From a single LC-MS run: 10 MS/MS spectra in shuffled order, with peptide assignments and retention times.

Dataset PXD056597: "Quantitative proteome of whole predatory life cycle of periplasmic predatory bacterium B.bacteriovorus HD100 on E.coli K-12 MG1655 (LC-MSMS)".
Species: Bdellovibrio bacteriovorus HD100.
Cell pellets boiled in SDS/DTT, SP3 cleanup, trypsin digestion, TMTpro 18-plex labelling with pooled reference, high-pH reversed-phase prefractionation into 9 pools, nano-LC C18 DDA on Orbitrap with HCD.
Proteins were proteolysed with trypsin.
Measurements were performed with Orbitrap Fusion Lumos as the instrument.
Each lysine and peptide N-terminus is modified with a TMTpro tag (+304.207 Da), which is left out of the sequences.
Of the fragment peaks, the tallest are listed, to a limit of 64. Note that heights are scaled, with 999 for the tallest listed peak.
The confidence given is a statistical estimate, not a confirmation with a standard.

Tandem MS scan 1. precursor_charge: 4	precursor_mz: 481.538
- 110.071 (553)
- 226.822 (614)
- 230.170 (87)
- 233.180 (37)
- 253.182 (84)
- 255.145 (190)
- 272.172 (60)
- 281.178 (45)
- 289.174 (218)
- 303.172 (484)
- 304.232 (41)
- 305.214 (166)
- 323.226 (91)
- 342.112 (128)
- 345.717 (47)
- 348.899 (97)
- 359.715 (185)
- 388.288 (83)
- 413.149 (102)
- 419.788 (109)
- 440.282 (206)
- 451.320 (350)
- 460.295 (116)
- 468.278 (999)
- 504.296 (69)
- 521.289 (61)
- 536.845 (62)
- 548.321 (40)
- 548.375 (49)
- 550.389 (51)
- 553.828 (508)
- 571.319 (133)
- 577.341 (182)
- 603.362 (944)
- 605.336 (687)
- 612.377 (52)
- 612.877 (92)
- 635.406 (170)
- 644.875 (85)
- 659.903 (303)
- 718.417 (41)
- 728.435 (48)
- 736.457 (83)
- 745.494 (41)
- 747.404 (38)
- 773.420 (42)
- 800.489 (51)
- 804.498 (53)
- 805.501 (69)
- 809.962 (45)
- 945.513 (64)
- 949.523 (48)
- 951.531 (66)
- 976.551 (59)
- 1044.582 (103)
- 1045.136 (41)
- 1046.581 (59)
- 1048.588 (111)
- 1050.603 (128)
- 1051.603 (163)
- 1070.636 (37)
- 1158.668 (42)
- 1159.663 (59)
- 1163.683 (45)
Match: YHIVVTRDPSK
Confidence: 99%
Peak annotations: b1+ 468.278 | y8++ 603.362 | b2+ 605.336 | H immonium 110.071 | y7++ 553.828 | b2++ 303.172 | y1+ 451.320 | y9++ 659.903 | a1+ 440.282 | b3++ 359.715 | a2+ 577.341 | y3+ 635.406 | intact tag 305.214 | b8++ 644.875 | y6++ 504.296 | y10++ 728.435 | b3+ 718.417
RT: 47.1 min

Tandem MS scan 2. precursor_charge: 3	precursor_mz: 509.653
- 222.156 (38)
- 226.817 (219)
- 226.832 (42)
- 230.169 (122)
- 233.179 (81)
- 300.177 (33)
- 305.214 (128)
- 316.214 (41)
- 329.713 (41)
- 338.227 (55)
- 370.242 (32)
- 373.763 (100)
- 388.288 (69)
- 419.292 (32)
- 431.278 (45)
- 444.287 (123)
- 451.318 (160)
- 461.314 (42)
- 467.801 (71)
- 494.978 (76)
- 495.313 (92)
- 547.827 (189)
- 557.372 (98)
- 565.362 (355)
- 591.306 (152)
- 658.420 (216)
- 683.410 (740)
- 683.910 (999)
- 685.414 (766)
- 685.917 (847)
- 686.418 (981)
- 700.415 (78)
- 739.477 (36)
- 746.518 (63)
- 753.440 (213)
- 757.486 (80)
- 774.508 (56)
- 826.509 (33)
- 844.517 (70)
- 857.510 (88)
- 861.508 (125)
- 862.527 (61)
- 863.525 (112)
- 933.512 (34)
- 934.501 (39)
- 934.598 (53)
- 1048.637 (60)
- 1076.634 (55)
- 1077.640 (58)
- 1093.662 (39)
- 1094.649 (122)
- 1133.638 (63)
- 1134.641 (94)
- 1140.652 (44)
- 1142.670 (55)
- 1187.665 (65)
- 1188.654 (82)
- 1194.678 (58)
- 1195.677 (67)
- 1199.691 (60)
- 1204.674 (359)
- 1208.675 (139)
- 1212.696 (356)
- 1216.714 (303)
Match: RLTVSTGGK
Confidence: 99%
Peak annotations: y3+ 565.362 | b3-NH3+ 658.420 | y5+ 753.440 | y1+ 451.318 | intact tag 305.214 | b2-NH3+ 557.372 | b4-NH3+ 757.486 | b5-NH3+ 844.517 | a4+ 746.518 | y8-H2O+ 1048.637 | b8+ iso1 1077.640 | b4+ 774.508 | b8+ 1076.634 | b3++ 338.227 | b5++ 431.278 | b1+ 461.314 | b3-NH3++ 329.713
RT: 43.5 min

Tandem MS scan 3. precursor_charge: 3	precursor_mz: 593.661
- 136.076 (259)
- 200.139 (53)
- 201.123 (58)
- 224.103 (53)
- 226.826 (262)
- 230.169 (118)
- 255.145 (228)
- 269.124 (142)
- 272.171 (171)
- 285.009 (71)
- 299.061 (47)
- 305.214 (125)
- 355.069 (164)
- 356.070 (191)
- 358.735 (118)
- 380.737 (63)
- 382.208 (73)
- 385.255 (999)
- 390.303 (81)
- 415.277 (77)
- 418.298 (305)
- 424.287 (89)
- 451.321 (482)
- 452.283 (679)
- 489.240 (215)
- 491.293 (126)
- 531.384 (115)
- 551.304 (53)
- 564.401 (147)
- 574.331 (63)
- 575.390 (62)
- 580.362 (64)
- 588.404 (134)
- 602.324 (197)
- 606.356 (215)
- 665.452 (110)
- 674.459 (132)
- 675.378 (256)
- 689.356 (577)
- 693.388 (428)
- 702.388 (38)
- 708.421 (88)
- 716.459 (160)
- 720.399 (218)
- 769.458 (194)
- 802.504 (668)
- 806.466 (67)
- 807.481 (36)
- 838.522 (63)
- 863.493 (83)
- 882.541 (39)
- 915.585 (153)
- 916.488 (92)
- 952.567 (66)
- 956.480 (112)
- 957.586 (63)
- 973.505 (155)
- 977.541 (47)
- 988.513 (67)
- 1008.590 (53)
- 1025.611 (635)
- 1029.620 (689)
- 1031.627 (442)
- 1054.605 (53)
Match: FPGSLGNLSINAER
Confidence: 99%
Peak annotations: b1+ 452.283 | y6+ 689.356 | b4+ 693.388 | b4-H2O+ 675.378 | y4+ 489.240 | b3+ 606.356 | y5+ 602.324 | y9+ 973.505 | intact tag 305.214 | y9-NH3+ 956.480 | y8+ 916.488 | a1+ 424.287 | b6+ 863.493 | b5+ 806.466 | b7+ 977.541
Probably co-isolated: ILGVDLPR (2+, m/z 593.88): y2+ 272.171 | y3+ 385.255 | b2+ 531.384 | b3+ 588.404 | y7+ 769.458 | b5+ 802.504 | b6+ 915.585
RT: 76.2 min

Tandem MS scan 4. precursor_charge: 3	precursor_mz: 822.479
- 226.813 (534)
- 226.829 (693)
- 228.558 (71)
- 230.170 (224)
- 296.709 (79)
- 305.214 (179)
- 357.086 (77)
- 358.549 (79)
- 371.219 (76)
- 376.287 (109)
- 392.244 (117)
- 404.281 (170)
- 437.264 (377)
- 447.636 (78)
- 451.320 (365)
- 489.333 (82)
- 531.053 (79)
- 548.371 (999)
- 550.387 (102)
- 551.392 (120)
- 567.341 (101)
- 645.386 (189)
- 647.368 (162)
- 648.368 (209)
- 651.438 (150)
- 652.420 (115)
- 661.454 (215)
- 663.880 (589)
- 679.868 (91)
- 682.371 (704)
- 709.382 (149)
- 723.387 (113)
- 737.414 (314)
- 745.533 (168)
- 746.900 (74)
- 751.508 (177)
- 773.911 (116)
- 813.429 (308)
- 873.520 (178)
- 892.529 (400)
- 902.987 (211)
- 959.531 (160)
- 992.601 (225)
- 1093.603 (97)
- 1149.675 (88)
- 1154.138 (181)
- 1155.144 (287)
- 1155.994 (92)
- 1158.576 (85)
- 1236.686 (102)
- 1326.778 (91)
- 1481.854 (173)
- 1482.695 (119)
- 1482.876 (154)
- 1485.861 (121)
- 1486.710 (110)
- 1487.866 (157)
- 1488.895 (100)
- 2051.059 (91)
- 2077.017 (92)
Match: VYDPKDFPAYLPK
Confidence: 99%
Peak annotations: y2+ 548.371 | b3+ 682.371 | b6++ 663.880 | y10++ 892.529 | y1+ 451.320 | b7++ 737.414 | y6+ 992.601 | y3+ 661.454 | b10++ 902.987 | int. DPK 645.386 | intact tag 305.214 | b1+ 404.281 | b11++ 959.531 | a1+ 376.287 | y8-H2O+ 1236.686 | b2+ 567.341
RT: 79.5 min

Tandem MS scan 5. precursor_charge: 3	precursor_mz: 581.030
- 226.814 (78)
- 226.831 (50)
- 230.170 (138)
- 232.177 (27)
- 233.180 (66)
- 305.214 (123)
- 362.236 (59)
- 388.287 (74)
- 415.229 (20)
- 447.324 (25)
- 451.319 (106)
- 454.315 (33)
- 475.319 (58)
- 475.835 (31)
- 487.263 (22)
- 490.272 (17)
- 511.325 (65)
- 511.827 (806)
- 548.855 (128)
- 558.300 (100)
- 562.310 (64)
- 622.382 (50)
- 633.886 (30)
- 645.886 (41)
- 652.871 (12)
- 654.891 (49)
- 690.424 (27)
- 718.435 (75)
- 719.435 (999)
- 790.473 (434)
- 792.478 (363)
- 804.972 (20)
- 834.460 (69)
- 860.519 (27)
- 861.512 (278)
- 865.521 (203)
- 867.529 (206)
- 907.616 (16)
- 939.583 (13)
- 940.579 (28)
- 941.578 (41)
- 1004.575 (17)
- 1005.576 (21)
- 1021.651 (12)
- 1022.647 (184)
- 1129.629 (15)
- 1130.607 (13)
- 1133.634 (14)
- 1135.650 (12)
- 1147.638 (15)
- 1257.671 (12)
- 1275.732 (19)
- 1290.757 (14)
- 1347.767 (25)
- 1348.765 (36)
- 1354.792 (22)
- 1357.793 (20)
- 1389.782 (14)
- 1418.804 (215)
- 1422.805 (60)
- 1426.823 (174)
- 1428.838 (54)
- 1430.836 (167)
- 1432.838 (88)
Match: GLKDPGNK
Confidence: 95%
Peak annotations: y4+ 719.435 | b4++ 511.827 | b4+ 1022.647 | intact tag 305.214 | y1+ 451.319 | y5+ 834.460 | b1+ 362.236 | b2+ 475.319 | y3+ 622.382 | b7++ 645.886 | b3++ 454.315 | y6++ 633.886 | y7++ 690.424 | a2+ 447.324 | b3+ 907.616 | b7+ 1290.757
RT: 44.9 min

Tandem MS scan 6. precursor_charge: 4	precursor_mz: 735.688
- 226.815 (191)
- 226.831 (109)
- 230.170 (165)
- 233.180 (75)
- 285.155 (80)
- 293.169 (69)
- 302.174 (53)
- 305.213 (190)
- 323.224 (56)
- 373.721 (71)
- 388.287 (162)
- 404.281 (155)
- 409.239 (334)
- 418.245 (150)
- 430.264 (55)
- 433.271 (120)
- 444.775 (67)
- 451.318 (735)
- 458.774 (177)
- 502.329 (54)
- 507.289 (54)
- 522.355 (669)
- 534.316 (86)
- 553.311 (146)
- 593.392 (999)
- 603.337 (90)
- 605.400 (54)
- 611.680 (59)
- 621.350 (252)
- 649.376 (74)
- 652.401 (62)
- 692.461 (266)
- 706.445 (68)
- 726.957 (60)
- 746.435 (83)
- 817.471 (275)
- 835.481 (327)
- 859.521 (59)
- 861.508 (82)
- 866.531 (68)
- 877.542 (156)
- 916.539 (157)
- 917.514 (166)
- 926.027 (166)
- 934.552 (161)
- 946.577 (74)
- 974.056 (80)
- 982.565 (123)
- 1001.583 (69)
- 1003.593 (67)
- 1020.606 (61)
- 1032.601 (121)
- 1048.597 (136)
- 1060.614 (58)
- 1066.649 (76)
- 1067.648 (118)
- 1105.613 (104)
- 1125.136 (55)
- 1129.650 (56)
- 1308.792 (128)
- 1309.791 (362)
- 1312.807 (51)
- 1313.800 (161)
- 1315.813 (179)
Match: QTSLTVNGPSKELVGQVAAK
Confidence: 99%
Peak annotations: y3+ 593.392 | y1+ 451.318 | y2+ 522.355 | b5+ 835.481 | b5-H2O+ 817.471 | y4+ 692.461 | b3+ 621.350 | intact tag 305.213 | b6-NH3+ 917.514 | b12++ 926.027 | b6+ 934.552 | b6-H2O+ 916.539 | y6+ 877.542 | b7+ 1048.597 | b13++ 982.565 | b1+ 433.271 | b8+ 1105.613 | b3-H2O+ 603.337 | b2+ 534.316 | int. PSKE 746.435 | b11++ 861.508 | b13-NH3++ 974.056 | int. VGQ 285.155 | y13++ 946.577 | y14++ 1003.593 | int. PSKEL 859.521 | b15++ 1060.614
RT: 68.1 min

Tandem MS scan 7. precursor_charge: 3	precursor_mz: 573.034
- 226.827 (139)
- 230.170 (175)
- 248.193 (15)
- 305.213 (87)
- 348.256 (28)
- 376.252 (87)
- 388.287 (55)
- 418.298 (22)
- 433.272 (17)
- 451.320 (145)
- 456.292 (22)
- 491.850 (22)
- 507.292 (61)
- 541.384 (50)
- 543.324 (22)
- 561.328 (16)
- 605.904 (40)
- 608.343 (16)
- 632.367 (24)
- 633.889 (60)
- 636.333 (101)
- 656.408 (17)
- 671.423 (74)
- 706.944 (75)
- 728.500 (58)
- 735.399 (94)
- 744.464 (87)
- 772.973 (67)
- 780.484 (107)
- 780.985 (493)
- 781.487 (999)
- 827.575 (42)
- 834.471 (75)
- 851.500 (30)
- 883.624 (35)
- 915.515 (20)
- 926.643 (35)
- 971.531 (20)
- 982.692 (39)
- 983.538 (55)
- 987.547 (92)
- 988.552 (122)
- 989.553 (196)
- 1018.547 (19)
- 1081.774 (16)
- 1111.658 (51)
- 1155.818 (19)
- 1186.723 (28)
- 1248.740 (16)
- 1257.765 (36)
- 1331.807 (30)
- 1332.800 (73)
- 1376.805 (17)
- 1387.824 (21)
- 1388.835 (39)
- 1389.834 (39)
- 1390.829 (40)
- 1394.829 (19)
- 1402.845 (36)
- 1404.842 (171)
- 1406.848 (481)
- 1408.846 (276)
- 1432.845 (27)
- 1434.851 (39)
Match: AMEVVKK
Confidence: 99%
Peak annotations: y1+ 451.320 | b3+ 636.333 | b4+ 735.399 | intact tag 305.213 | b1+ 376.252 | b5+ 834.471 | y6++ 671.423 | b2+ 507.292 | b6++ 633.889 | y4++ 541.384 | y5++ 605.904 | y3+ 982.692 | y2+ 883.624 | a1+ 348.256 | y3++ 491.850 | a3+ 608.343
RT: 54.5 min

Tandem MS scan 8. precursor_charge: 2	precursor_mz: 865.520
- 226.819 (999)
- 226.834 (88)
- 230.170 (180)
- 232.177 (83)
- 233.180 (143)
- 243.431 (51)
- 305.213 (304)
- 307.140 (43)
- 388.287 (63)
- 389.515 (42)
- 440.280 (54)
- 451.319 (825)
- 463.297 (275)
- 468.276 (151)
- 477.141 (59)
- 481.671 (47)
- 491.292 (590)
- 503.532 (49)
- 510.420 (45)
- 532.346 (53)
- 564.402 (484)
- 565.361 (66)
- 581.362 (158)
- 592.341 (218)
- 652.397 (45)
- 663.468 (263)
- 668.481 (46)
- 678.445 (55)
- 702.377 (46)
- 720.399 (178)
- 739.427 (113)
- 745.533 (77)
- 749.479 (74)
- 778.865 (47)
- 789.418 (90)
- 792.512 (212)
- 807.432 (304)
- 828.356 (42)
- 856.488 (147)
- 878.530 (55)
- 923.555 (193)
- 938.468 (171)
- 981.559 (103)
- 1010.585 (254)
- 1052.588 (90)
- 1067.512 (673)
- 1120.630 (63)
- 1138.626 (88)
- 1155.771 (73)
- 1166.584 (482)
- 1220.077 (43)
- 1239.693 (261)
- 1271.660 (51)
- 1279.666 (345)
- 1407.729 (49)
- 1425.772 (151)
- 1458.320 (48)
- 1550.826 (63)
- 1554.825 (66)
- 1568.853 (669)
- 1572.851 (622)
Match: YIASIEALNK
Confidence: 99%
Peak annotations: y1+ 451.319 | intact tag 305.213 | b2+ 581.362 | b1+ 468.276 | b4+ 739.427 | b6+ 981.559 | b7+ 1052.588 | y4+ 749.479 | y2+ 565.361 | y5+ 878.530 | y3+ 678.445 | a1+ 440.280 | b3+ 652.397
Probably co-isolated: WTQSMEVLK (2+, m/z 865.49): y2+ 564.402 | b2+ 592.341 | y3+ 663.468 | b3+ 720.399 | y4+ 792.512 | b4+ 807.432 | y5+ 923.555 | b5+ 938.468 | y6+ 1010.585 | b6+ 1067.512 | b7+ 1166.584 | y8+ 1239.693 | b8+ 1279.666
RT: 76.0 min

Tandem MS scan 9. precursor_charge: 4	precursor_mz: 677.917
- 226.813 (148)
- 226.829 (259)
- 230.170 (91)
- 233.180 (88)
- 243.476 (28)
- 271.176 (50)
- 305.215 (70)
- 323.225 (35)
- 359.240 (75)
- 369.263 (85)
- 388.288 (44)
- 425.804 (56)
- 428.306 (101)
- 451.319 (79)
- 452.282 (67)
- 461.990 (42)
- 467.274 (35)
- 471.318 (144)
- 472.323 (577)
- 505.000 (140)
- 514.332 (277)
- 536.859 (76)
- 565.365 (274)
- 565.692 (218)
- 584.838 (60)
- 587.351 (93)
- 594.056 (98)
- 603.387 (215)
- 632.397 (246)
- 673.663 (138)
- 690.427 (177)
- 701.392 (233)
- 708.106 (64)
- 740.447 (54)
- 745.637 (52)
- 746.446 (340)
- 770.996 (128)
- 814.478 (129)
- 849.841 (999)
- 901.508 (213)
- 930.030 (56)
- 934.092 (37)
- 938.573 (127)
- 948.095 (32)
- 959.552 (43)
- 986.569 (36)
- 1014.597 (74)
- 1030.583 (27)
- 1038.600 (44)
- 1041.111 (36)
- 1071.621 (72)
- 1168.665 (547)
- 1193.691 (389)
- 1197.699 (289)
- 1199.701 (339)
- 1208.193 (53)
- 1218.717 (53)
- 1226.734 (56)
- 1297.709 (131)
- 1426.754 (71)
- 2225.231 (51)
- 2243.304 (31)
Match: KLKEEPGLSINDLALR
Confidence: 99%
Peak annotations: y4+ 472.323 | y11+ 1168.665 | b12+++ 746.446 | b5+++ 514.332 | b9+++ 632.397 | y6+ 701.392 | b7+++ 565.692 | b8+++ 603.387 | y8+ 901.508 | b4+++ 471.318 | precursor-NH3++++ 673.663 | y12+ 1297.709 | y7+ 814.478 | b5++ 770.996 | b3+++ 428.306 | y5+ 587.351 | b1++ 369.263 | y3+ 359.240 | y9+ 1014.597 | y10+ 1071.621 | y13+ 1426.754 | intact tag 305.215 | b11+++ 708.106 | y11++ 584.838 | y14++ 930.030 | b2++ 425.804 | y2-NH3+ 271.176 | y15++ 986.569 | b9++ 948.095
RT: 72.0 min

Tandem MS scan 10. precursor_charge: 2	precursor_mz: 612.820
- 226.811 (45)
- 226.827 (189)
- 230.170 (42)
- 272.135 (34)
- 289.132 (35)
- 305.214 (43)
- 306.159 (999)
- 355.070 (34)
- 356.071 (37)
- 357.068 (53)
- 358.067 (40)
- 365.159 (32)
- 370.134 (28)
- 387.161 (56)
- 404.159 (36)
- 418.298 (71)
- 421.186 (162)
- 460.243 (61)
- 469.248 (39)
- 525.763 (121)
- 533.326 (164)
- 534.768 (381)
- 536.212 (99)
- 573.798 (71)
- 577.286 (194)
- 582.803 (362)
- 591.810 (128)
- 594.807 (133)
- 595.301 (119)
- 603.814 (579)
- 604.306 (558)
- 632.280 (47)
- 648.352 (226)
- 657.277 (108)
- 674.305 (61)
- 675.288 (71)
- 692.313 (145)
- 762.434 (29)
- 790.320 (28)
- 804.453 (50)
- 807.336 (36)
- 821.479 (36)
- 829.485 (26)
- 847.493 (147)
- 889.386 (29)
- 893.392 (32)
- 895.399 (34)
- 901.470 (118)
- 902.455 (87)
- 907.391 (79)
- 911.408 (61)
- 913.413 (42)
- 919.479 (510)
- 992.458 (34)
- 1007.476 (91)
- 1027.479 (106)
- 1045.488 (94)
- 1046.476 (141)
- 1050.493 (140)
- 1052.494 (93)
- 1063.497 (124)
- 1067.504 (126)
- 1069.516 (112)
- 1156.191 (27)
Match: IDDRDMR
Confidence: 99%
Peak annotations: y2+ 306.159 | precursor-H2O++ 603.814 | precursor-NH3++ 604.306 | b5+ 919.479 | b3+ 648.352 | y4+ 577.286 | b2+ 533.326 | y3+ 421.186 | y5+ 692.313 | b6++ 525.763 | b5-H2O+ 901.470 | b5-NH3+ 902.455 | b1+ 418.298 | y5-NH3+ 675.288 | y5-H2O+ 674.305 | b5++ 460.243 | int. DDR 387.161 | b4+ 804.453 | intact tag 305.214 | y6+ 807.336 | y3-NH3+ 404.159 | y2-NH3+ 289.132 | int. DR 272.135 | y6-NH3+ 790.320
RT: 35.5 min